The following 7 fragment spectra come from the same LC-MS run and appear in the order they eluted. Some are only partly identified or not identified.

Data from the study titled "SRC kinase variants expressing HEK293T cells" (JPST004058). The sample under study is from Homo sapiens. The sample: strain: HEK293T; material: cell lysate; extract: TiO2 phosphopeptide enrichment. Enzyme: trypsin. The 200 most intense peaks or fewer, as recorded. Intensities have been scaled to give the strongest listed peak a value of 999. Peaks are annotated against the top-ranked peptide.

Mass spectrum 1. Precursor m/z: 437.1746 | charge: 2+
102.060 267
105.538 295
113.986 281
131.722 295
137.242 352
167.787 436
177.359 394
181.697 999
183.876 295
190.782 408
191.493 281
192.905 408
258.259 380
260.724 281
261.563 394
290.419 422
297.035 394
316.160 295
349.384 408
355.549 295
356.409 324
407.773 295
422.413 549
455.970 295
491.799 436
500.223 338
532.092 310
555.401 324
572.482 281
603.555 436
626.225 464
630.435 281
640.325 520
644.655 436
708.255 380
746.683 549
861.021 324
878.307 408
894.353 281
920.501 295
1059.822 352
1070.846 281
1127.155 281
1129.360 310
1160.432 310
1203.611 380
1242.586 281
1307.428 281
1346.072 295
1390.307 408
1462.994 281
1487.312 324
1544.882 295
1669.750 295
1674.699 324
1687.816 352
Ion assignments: -
Top hit: no reliable match

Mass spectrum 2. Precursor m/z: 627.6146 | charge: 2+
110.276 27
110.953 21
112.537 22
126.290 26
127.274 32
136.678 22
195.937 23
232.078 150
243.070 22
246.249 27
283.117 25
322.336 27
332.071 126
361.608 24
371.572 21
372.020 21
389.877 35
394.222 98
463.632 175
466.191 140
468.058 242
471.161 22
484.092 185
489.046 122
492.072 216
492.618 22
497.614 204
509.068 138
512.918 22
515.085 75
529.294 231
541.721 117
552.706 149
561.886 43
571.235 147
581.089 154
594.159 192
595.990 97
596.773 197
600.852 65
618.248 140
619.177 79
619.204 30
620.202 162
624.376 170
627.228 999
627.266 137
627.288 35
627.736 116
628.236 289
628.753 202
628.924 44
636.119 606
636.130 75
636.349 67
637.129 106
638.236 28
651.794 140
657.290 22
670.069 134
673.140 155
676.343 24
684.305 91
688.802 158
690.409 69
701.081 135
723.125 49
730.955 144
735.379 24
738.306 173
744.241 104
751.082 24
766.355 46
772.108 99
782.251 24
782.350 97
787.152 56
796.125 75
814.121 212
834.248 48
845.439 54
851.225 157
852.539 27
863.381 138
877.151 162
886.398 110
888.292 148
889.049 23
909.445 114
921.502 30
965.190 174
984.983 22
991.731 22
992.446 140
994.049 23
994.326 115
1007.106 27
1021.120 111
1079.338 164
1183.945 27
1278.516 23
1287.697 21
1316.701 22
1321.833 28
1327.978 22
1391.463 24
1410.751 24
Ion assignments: -
Top hit: none found

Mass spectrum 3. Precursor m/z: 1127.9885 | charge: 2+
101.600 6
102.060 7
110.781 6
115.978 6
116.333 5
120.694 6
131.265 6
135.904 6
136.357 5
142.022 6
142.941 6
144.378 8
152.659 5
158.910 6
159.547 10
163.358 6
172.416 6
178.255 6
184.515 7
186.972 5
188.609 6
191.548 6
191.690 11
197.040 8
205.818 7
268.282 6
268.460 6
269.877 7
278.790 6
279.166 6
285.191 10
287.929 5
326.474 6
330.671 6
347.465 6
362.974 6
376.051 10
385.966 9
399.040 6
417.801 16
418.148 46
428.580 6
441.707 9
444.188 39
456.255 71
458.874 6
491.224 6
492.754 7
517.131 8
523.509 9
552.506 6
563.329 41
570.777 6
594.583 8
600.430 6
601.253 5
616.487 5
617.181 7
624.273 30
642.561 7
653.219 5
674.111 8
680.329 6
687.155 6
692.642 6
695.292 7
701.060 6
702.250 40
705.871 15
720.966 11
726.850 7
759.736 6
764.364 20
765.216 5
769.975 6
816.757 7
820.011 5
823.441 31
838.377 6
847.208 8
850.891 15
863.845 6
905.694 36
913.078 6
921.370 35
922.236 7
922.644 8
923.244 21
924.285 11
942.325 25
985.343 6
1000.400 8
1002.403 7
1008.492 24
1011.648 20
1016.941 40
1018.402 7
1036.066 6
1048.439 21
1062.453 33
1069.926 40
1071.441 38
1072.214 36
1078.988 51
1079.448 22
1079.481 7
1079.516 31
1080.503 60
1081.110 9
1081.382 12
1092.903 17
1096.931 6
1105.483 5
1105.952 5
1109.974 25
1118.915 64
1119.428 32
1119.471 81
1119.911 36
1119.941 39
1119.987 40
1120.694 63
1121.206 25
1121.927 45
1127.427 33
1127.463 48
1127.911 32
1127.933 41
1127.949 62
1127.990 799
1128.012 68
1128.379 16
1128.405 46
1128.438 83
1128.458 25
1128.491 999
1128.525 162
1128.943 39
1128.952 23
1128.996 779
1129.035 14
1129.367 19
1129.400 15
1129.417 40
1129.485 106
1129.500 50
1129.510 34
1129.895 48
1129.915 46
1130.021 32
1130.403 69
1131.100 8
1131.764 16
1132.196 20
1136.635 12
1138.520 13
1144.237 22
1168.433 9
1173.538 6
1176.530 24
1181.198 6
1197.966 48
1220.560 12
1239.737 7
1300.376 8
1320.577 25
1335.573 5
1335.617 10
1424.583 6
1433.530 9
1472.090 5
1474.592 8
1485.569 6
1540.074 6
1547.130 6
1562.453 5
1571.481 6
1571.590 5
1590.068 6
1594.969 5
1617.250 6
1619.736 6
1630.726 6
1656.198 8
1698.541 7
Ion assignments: -
Top hit: no reliable match

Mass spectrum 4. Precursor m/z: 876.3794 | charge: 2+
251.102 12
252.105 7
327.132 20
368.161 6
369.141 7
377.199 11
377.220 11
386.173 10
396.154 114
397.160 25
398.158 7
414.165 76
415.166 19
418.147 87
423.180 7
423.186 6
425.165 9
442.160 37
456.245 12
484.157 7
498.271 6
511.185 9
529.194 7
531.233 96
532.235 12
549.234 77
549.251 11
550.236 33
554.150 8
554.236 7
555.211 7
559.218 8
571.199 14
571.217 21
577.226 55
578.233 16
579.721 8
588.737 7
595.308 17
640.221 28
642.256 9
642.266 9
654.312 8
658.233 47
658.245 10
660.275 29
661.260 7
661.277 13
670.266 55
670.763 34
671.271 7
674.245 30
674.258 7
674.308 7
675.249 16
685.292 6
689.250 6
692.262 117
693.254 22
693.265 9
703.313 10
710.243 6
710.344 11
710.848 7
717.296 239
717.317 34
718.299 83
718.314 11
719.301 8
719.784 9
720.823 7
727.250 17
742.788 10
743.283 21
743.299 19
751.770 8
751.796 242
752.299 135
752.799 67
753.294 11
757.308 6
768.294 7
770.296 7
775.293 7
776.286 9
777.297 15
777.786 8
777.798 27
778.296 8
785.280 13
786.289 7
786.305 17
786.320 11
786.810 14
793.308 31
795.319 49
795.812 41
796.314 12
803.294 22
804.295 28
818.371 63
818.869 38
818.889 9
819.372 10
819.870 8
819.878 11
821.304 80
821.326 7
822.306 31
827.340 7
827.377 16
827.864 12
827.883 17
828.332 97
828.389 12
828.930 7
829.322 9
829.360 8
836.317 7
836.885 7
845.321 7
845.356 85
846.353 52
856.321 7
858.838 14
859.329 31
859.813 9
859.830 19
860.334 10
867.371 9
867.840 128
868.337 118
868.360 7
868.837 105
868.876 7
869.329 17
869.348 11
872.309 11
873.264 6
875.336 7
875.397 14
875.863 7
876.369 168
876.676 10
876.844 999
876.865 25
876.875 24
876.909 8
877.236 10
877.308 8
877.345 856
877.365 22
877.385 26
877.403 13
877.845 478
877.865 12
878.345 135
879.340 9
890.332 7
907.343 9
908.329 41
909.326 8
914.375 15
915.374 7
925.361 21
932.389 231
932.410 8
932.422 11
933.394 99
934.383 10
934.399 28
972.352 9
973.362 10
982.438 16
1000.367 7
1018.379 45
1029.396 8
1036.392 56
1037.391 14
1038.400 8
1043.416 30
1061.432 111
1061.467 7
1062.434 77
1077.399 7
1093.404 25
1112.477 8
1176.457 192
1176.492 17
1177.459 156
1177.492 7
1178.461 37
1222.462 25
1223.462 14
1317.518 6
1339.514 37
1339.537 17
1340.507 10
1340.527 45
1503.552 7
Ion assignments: -
Top hit: no reliable match

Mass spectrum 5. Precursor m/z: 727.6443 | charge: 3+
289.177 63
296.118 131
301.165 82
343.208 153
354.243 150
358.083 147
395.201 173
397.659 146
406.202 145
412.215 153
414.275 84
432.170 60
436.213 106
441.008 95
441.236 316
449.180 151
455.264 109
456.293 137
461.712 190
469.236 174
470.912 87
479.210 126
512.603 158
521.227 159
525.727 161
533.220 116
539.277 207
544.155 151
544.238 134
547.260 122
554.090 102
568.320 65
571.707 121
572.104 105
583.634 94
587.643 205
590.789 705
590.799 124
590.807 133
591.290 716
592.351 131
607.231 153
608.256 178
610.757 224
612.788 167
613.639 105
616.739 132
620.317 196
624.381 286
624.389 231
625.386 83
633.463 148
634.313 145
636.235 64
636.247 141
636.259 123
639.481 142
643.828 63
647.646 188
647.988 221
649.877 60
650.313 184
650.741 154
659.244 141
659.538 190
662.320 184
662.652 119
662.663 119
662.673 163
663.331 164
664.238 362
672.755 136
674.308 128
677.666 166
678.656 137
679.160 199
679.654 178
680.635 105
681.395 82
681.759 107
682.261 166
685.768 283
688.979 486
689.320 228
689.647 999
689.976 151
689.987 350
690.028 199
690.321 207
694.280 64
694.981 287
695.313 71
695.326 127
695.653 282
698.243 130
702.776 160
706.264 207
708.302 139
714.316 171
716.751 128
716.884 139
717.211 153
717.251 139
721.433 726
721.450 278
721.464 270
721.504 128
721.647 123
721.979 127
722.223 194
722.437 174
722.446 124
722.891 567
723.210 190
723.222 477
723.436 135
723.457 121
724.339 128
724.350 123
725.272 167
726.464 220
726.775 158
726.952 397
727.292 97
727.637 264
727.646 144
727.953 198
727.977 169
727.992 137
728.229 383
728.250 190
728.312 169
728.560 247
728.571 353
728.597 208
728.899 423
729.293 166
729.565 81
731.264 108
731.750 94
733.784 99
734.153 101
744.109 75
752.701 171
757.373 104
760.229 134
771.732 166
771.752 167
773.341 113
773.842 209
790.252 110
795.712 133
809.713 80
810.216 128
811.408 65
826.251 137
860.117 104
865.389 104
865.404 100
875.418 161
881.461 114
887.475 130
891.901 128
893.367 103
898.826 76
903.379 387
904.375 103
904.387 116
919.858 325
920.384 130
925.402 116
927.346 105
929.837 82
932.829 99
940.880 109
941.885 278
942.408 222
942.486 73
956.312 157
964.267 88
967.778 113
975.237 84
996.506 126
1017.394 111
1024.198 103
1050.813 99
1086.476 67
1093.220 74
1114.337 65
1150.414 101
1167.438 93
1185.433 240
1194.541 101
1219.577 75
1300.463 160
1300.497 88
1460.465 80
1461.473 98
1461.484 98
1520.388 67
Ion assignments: -
Top hit: no peptide assigned

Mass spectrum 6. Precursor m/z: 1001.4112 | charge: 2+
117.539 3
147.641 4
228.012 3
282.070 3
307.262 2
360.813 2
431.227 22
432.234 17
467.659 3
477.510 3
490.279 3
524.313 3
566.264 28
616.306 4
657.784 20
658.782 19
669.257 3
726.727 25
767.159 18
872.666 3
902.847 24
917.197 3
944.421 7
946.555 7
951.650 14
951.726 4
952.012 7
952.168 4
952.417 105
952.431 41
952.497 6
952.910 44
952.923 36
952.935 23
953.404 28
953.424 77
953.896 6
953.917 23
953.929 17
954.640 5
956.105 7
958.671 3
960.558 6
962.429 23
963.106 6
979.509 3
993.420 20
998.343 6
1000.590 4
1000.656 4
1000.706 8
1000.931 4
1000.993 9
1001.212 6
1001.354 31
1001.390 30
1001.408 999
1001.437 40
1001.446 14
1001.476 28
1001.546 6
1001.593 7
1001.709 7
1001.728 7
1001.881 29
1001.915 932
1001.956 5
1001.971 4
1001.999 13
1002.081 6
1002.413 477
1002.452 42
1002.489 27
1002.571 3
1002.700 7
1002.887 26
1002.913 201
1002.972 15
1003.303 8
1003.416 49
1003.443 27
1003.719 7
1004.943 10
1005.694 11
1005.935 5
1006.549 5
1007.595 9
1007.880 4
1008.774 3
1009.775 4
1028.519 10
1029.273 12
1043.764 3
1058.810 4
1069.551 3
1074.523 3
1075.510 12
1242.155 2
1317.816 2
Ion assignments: -
Top hit: unknown

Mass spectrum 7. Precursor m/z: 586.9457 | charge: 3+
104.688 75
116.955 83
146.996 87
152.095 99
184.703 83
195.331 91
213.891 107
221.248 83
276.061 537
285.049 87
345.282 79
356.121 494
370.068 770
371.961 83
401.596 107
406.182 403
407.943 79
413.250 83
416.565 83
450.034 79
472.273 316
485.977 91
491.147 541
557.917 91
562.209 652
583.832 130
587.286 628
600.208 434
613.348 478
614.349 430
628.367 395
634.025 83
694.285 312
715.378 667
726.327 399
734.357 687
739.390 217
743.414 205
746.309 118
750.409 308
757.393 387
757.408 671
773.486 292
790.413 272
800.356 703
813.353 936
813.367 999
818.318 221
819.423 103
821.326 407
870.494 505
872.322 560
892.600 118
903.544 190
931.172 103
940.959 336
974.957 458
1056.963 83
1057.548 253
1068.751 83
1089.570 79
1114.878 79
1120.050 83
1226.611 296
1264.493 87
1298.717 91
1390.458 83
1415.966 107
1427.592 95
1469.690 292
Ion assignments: 613.348 = y5, 757.393 = y7 +GS, 870.494 = y8 +L, 818.318 = b6, 739.390 = y7-H2O, 734.357 = y13-H2O^2+, 872.322 = b7-NH3
Top hit: IC[+57.0215]DQWDALGSLTHSR (prob. 55%)